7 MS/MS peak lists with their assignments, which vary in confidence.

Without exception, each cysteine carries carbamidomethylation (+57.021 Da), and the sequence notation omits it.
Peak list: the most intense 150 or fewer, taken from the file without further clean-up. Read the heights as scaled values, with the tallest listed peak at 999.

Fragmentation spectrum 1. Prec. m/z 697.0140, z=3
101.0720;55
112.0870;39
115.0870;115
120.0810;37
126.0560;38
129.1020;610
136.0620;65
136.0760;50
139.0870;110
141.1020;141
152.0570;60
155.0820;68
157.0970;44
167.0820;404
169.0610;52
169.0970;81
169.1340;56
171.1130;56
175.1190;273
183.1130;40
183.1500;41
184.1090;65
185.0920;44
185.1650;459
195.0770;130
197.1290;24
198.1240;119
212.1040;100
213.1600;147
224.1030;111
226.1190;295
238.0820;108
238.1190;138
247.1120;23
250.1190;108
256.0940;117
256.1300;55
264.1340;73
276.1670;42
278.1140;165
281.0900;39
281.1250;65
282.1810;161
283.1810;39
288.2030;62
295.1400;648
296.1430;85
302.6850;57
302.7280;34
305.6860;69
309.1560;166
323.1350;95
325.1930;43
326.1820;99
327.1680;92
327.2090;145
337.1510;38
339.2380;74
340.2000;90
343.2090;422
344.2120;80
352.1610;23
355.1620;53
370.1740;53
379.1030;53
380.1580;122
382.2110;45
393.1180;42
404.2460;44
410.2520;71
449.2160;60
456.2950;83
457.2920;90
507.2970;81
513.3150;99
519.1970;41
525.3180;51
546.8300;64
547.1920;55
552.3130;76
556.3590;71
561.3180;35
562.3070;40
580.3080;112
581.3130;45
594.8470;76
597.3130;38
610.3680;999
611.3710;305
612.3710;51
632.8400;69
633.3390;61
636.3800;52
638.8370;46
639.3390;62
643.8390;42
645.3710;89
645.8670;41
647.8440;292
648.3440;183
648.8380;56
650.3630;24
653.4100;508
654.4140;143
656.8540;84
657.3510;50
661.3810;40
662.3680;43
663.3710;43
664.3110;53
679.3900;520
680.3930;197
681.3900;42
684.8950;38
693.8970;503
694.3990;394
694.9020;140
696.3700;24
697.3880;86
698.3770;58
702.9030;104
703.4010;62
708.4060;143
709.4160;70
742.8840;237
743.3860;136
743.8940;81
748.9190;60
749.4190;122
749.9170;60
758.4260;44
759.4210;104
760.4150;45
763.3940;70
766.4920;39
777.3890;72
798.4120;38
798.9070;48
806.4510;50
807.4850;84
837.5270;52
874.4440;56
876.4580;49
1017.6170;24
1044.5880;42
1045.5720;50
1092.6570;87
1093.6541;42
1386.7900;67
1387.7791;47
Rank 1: VIS[Phospho]PQPTGGGPLKS[Phospho]PGLPAR (confident, 99%)
Modified residues: phosphorylation on S3 and phosphorylation on S14; Order taken from the database: V1-I2, P4-Q5, P6-T7, G8-S14, P18-A19
Peak labels: {"101.0720": "Q immonium", "112.0870": "R-NH3 immonium", "175.1190": "y1", "185.1650": "a2", "212.1040": "int GGP", "213.1600": "b2", "238.1190": "int PTG-H2O", "256.1300": "int PTG", "282.1810": "b3-H3PO4", "305.6860": "y6²⁺", "309.1560": "int QPT-H2O", "326.1820": "y3-NH3", "327.1680": "int QPT", "339.2380": "int PLK", "340.2000": "y7-H3PO4²⁺", "343.2090": "y3", "344.2120": "y3 13C", "352.1610": "a3", "370.1740": "int PTGGG", "380.1580": "b3", "393.1180": "int S[Phospho]PQ", "404.2460": "y8-H3PO4²⁺", "456.2950": "y4", "507.2970": "b5-H3PO4", "513.3150": "y5", "594.8470": "y13-H3PO4²⁺", "610.3680": "y6", "611.3710": "y6 13C", "612.3710": "y6 13C2", "643.8390": "y13²⁺", "645.3710": "y14-H3PO4²⁺", "645.8670": "y14-H3PO4²⁺ 13C", "679.3900": "y7-H3PO4", "680.3930": "y7-H3PO4 13C", "681.3900": "y7-H3PO4 13C2", "693.8970": "y15-H3PO4²⁺", "694.3990": "y15-H3PO4²⁺ 13C", "694.9020": "y15-H3PO4²⁺ 13C2", "742.8840": "y15²⁺", "743.3860": "y15²⁺ 13C", "743.8940": "y15²⁺ 13C2", "806.4510": "y17-H3PO4²⁺", "807.4850": "y8-H3PO4", "876.4580": "b10-H3PO4", "1017.6170": "y10-H3PO4", "1386.7900": "y15-H3PO4"}

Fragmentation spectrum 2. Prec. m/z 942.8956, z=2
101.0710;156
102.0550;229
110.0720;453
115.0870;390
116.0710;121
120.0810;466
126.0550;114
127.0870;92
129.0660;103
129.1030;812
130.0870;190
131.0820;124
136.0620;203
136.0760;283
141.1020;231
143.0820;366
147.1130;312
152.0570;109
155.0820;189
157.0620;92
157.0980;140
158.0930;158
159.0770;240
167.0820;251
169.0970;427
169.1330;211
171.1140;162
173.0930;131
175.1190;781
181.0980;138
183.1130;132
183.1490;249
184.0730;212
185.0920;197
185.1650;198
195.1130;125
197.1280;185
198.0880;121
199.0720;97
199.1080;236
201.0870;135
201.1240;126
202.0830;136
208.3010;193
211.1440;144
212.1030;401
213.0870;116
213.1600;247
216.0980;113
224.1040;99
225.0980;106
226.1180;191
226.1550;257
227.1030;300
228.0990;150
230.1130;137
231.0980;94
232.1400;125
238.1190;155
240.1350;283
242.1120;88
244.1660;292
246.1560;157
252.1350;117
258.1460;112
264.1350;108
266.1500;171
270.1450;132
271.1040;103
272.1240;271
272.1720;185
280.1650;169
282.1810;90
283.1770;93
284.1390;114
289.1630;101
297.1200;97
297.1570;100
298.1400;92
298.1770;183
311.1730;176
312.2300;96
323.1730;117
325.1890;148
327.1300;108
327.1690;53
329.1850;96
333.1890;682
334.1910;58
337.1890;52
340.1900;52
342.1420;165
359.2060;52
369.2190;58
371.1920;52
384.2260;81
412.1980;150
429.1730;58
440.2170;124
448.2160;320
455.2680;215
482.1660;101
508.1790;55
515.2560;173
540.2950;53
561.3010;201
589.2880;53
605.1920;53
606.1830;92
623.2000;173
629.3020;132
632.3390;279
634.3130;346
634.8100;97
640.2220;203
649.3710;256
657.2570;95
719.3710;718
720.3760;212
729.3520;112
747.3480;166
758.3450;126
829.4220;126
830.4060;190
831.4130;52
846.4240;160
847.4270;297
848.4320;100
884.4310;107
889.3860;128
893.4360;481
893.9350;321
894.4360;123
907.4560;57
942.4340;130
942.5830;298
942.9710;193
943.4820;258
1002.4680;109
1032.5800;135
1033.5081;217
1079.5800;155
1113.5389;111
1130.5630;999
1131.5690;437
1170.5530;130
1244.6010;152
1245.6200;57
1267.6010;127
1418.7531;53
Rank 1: SASNS[Phospho]NNPWQSALDSAR (tentative, 50%); or SAS[Phospho]NSNNPWQSALDSAR (tentative, 45%)
Peak labels (best match): {"101.0710": "Q immonium", "131.0820": "a2", "158.0930": "y1-NH3", "159.0770": "b2", "175.1190": "y1", "228.0990": "b3-H2O", "246.1560": "y2", "333.1890": "y3", "334.1910": "y3 13C", "342.1420": "b4-H2O", "412.1980": "int PWQ", "429.1730": "b5-H3PO4", "448.2160": "y4", "561.3010": "y5", "632.3390": "y6", "657.2570": "b7-H3PO4", "719.3710": "y7", "720.3760": "y7 13C", "829.4220": "y8-H2O", "830.4060": "y8-NH3", "831.4130": "y8-NH3 13C", "847.4270": "y8", "848.4320": "y8 13C", "1033.5081": "y9", "1113.5389": "y10-NH3", "1130.5630": "y10", "1131.5690": "y10 13C", "1244.6010": "y11"}

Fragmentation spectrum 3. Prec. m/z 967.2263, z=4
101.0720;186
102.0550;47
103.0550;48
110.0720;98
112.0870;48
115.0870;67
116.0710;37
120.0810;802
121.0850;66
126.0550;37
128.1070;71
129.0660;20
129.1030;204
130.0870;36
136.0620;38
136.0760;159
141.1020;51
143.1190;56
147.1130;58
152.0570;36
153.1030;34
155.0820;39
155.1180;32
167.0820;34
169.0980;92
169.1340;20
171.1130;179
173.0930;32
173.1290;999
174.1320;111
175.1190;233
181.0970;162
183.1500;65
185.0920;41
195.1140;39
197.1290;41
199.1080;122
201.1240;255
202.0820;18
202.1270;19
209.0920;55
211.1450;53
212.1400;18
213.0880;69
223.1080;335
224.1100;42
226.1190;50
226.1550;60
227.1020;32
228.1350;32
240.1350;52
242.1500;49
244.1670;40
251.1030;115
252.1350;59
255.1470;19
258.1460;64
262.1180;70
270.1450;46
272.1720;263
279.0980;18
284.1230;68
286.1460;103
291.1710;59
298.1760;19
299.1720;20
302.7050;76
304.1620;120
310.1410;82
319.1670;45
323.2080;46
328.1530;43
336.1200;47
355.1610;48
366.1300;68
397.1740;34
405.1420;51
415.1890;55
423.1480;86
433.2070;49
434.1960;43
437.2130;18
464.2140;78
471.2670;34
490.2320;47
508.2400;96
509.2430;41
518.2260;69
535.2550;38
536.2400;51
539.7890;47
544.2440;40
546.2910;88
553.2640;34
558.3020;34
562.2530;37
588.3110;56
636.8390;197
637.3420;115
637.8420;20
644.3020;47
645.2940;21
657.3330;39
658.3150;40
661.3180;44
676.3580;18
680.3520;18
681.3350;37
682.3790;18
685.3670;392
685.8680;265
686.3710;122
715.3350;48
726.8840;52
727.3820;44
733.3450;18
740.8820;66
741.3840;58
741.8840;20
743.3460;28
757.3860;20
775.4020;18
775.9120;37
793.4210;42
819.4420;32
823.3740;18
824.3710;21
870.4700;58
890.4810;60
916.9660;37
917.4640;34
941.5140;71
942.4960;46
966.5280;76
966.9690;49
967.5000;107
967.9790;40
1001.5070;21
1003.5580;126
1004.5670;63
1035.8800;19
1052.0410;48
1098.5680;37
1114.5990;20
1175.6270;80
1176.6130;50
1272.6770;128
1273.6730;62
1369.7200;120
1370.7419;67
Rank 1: SYDGLQPISGVLDHALPATPDAPT[Phospho]PPPHALLNEEPR (leaning, 70%); or SYDGLQPISGVLDHALPAT[Phospho]PDAPTPPPHALLNEEPR (doubtful, 10%)
Peak labels (best match): {"101.0720": "Q immonium", "102.0550": "E immonium", "110.0720": "H immonium", "112.0870": "R-NH3 immonium", "136.0760": "Y immonium", "175.1190": "y1", "223.1080": "a2", "224.1100": "a2 13C", "240.1350": "int ISG-H2O", "251.1030": "b2", "252.1350": "int PAT-H2O", "255.1470": "y2-NH3", "258.1460": "int ISG", "270.1450": "int PAT", "272.1720": "y2", "284.1230": "int PDA", "298.1760": "int PIS", "299.1720": "int GLQ", "336.1200": "int YDG", "366.1300": "b3", "405.1420": "b4-H2O", "423.1480": "b4", "437.2130": "int LDHA", "508.2400": "a5", "509.2430": "a5 13C", "518.2260": "b5-H2O", "536.2400": "b5", "539.7890": "y9²⁺", "553.2640": "int PATPDA", "588.3110": "y10²⁺", "636.8390": "y11²⁺", "637.3420": "y11²⁺ 13C", "637.8420": "y11²⁺ 13C2", "644.3020": "y5", "676.3580": "y12-H2O²⁺", "685.3670": "y12²⁺", "685.8680": "y12²⁺ 13C", "686.3710": "y12²⁺ 13C2", "726.8840": "y13-H3PO4²⁺", "727.3820": "y13-H3PO4²⁺ 13C", "733.3450": "b14-NH3²⁺", "743.3460": "b7-H2O", "757.3860": "y6", "775.4020": "y14-H3PO4²⁺", "870.4700": "y7", "916.9660": "y17-H3PO4²⁺", "917.4640": "y17-H3PO4²⁺ 13C", "941.5140": "y8", "1175.6270": "y10", "1272.6770": "y11", "1273.6730": "y11 13C", "1369.7200": "y12"}

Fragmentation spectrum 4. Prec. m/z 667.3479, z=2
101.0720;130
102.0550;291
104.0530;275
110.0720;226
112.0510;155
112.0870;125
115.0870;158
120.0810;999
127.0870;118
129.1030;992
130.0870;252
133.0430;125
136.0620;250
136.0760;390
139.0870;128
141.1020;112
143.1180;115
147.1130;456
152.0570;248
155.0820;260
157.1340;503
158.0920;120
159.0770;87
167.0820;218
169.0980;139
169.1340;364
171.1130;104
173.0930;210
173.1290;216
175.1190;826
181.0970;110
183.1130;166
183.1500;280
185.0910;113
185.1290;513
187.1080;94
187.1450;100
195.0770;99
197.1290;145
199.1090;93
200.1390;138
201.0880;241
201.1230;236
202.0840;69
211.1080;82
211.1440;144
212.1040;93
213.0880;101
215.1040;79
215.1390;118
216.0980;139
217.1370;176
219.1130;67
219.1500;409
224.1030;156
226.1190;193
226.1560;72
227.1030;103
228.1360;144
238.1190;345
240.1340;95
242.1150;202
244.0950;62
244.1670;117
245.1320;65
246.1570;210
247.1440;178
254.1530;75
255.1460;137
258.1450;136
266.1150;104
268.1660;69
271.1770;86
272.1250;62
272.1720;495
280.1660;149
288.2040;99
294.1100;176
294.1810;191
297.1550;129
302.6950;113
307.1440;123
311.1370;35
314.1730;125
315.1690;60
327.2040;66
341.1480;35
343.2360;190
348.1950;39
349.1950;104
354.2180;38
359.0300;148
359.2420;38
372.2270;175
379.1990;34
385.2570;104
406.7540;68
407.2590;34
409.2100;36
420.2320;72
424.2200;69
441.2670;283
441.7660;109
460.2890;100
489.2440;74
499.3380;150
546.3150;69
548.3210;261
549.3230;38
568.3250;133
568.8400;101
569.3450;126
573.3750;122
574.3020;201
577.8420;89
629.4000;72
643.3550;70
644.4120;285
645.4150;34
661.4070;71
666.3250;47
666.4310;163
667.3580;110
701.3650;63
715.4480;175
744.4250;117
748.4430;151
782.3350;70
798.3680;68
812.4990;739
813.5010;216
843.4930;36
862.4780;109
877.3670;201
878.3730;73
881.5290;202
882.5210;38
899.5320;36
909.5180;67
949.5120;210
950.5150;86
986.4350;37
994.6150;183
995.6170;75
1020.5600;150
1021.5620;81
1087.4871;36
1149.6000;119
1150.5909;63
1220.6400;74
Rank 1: SGPLS[Phospho]PAALTAIR (confident, 99%)
Modified residues: phosphorylation on S5; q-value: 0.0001; Order taken from the database: S1-P3, L4-S5
Peak labels: {"112.0870": "R-NH3 immonium", "158.0920": "y1-NH3", "175.1190": "y1", "224.1030": "b3-H2O", "242.1150": "b3", "271.1770": "y2-NH3", "288.2040": "y2", "359.2420": "y3", "406.7540": "y8²⁺", "407.2590": "y8²⁺ 13C", "424.2200": "b5-H3PO4", "441.2670": "y9-H3PO4²⁺", "441.7660": "y9-H3PO4²⁺ 13C", "460.2890": "y4", "573.3750": "y5", "644.4120": "y6", "645.4150": "y6 13C", "715.4480": "y7", "812.4990": "y8", "813.5010": "y8 13C", "881.5290": "y9-H3PO4", "994.6150": "y10-H3PO4", "995.6170": "y10-H3PO4 13C"}

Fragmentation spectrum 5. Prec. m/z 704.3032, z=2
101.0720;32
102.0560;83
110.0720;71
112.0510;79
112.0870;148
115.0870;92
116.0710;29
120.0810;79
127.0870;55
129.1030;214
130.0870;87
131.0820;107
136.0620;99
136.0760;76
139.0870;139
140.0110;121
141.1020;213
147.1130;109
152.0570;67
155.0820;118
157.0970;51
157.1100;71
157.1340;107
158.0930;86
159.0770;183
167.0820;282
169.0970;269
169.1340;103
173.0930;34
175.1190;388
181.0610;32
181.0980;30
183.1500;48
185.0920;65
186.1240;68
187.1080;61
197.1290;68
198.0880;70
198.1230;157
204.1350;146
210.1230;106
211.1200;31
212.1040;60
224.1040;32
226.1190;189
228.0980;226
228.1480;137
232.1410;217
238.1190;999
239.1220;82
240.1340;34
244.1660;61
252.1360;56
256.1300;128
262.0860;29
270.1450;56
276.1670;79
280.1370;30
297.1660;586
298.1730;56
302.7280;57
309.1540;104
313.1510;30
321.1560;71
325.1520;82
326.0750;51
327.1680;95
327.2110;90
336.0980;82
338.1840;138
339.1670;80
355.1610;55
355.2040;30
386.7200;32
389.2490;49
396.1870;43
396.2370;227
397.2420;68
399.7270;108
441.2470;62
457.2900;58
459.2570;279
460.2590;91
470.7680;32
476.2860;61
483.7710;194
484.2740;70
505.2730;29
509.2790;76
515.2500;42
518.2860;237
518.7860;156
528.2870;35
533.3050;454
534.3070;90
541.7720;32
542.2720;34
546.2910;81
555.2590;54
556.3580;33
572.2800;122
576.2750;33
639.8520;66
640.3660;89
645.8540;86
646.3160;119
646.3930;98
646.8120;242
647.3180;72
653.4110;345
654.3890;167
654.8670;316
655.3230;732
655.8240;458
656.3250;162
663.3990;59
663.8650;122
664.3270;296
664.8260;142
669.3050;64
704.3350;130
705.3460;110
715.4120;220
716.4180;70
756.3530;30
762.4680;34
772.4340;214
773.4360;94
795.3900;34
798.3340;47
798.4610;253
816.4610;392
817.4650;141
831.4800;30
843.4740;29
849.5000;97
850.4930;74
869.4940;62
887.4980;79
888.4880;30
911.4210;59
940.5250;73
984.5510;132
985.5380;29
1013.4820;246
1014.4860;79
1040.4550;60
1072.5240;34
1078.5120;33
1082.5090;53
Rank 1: SAS[Phospho]PATS[Phospho]IGSLTR (fairly confident, 85%)
Modified residues: phosphorylation on S3 and phosphorylation on S7; Order taken from the database: S1-A2, P4-S7
Peak labels: {"112.0870": "R-NH3 immonium", "131.0820": "a2", "157.1100": "y1-H2O", "158.0930": "y1-NH3", "159.0770": "b2", "175.1190": "y1", "228.0980": "b3-H3PO4", "252.1360": "int PAT-H2O", "270.1450": "int PAT", "276.1670": "y2", "325.1520": "b4-H3PO4", "326.0750": "b3", "336.0980": "int AS[Phospho]P", "389.2490": "y3", "396.1870": "b5-H3PO4", "459.2570": "y4-NH3", "460.2590": "y4-NH3 13C", "476.2860": "y4", "533.3050": "y5", "534.3070": "y5 13C", "541.7720": "y10²⁺", "542.2720": "y10²⁺ 13C", "576.2750": "y11-H3PO4²⁺", "646.3930": "y6", "715.4120": "y7-H3PO4", "716.4180": "y7-H3PO4 13C", "816.4610": "y8-H3PO4", "817.4650": "y8-H3PO4 13C", "887.4980": "y9-H3PO4", "984.5510": "y10-H3PO4"}

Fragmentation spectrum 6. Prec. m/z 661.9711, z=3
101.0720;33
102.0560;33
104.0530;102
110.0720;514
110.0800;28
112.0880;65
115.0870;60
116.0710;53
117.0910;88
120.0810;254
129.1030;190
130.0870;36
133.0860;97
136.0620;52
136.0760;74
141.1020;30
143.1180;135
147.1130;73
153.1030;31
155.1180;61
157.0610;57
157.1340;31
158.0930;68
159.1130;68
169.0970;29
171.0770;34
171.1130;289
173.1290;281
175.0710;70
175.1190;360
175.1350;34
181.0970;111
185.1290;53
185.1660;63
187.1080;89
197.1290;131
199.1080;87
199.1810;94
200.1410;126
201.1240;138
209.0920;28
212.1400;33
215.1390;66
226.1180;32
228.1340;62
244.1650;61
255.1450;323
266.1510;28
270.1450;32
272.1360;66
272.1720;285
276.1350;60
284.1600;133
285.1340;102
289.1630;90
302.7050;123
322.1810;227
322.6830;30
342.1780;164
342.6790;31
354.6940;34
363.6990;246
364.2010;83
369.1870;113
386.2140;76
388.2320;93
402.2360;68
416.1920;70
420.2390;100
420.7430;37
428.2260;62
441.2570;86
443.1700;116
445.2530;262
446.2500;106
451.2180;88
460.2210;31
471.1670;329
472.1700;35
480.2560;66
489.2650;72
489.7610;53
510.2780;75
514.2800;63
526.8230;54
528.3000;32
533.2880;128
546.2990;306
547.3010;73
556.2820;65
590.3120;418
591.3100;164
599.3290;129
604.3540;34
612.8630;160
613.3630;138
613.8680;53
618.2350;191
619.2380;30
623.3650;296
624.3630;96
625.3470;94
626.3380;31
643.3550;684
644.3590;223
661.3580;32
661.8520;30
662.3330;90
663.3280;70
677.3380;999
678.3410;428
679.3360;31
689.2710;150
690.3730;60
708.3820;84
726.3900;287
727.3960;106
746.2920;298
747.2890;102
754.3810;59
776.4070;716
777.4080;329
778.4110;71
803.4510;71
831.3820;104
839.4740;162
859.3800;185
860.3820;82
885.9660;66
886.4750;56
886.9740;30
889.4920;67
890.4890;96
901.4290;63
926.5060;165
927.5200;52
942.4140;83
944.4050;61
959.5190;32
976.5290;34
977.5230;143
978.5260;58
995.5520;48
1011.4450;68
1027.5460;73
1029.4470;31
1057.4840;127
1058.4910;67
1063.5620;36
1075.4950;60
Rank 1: DSMHFAGLTSLT[Phospho]PTGVNR (confident, 99%)
Modified residues: phosphorylation on T12; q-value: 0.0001; Order taken from the database: D1-H4, T9-T12
Peak labels: {"104.0530": "M immonium", "110.0720": "H immonium", "112.0880": "R-NH3 immonium", "120.0810": "F immonium", "158.0930": "y1-NH3", "175.0710": "a2", "175.1190": "y1", "272.1360": "y2-NH3", "276.1350": "int FAG", "289.1630": "y2", "322.1810": "y6²⁺", "322.6830": "y6²⁺ 13C", "363.6990": "y7-H3PO4²⁺", "364.2010": "y7-H3PO4²⁺ 13C", "388.2320": "y3", "420.2390": "y8-H3PO4²⁺", "420.7430": "y8-H3PO4²⁺ 13C", "428.2260": "y4-NH3", "443.1700": "a4", "445.2530": "y4", "460.2210": "y8-H2O²⁺", "471.1670": "b4", "472.1700": "b4 13C", "514.2800": "y10-H3PO4²⁺", "546.2990": "y5", "547.3010": "y5 13C", "599.3290": "y12-H3PO4²⁺", "618.2350": "b5", "619.2380": "b5 13C", "625.3470": "y6-H2O", "643.3550": "y6", "644.3590": "y6 13C", "689.2710": "b6", "708.3820": "y14-H3PO4²⁺", "726.3900": "y7-H3PO4", "727.3960": "y7-H3PO4 13C", "746.2920": "b7", "747.2890": "b7 13C", "831.3820": "a8", "839.4740": "y8-H3PO4", "859.3800": "b8", "860.3820": "b8 13C", "926.5060": "y9-H3PO4", "942.4140": "b9-H2O", "1027.5460": "y10-H3PO4", "1029.4470": "b10-H2O"}

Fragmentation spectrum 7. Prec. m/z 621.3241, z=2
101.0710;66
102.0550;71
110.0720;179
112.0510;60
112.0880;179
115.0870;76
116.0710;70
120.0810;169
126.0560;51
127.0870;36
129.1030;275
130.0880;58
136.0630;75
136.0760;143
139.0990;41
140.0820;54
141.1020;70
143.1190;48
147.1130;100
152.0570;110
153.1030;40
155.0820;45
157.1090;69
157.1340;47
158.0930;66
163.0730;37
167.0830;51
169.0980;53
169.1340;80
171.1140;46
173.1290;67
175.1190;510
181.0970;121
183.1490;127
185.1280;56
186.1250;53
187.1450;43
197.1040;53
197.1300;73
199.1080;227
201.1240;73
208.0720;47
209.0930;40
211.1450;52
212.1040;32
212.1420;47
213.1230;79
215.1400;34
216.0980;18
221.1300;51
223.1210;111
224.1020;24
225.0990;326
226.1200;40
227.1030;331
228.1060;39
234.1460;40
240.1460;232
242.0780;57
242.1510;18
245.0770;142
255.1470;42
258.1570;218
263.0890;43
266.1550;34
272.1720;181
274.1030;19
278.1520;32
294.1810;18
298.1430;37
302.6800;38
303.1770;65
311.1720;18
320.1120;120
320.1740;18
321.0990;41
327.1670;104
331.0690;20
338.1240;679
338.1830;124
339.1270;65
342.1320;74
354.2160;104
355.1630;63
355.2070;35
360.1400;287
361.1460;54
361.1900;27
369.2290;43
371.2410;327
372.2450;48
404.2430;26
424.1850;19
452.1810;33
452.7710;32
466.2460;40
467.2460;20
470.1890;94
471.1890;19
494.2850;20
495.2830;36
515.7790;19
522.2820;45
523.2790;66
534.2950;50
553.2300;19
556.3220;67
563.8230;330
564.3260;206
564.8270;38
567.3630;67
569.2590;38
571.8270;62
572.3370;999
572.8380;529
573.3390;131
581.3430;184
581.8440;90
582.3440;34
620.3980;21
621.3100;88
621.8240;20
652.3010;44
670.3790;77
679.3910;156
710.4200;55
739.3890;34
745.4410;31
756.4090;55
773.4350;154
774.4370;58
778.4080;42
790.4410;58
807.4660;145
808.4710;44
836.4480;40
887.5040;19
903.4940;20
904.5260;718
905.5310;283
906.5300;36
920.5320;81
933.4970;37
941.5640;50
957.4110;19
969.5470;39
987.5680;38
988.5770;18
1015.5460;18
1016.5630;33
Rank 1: RT[Phospho]PPPIEPVR (confident, 99%)
Modified residues: phosphorylation on T2; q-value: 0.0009; Order taken from the database: R1-T2, P5-E7, P8-V9
Peak labels: {"102.0550": "E immonium", "112.0880": "R-NH3 immonium", "157.1090": "y1-H2O", "158.0930": "y1-NH3", "175.1190": "y1", "240.1460": "b2-H3PO4", "266.1550": "b5-H3PO4²⁺", "320.1120": "b2-H2O", "321.0990": "b2-NH3", "338.1240": "b2", "339.1270": "b2 13C", "354.2160": "y3-NH3", "371.2410": "y3", "372.2450": "y3 13C", "404.2430": "y7²⁺", "452.7710": "y8²⁺", "494.2850": "y9-H3PO4²⁺", "534.2950": "int PPPIE", "572.3370": "prec-H3PO4²⁺", "572.8380": "prec-H3PO4²⁺ 13C", "573.3390": "prec-H3PO4²⁺ 13C2", "710.4200": "y6", "773.4350": "b7-H3PO4", "774.4370": "b7-H3PO4 13C", "790.4410": "y7-NH3", "807.4660": "y7", "808.4710": "y7 13C", "887.5040": "y8-NH3", "904.5260": "y8", "905.5310": "y8 13C", "906.5300": "y8 13C2", "969.5470": "b9-H3PO4", "987.5680": "y9-H3PO4", "988.5770": "y9-H3PO4 13C"}

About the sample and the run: The biological material was derived from Neurospora crassa. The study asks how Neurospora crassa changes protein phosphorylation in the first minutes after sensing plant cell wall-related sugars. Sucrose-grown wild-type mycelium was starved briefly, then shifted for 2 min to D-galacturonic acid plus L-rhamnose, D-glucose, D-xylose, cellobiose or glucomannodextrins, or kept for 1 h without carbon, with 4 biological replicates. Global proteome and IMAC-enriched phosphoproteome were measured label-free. Cleaved with trypsin. Note that the instrument was Q Exactive.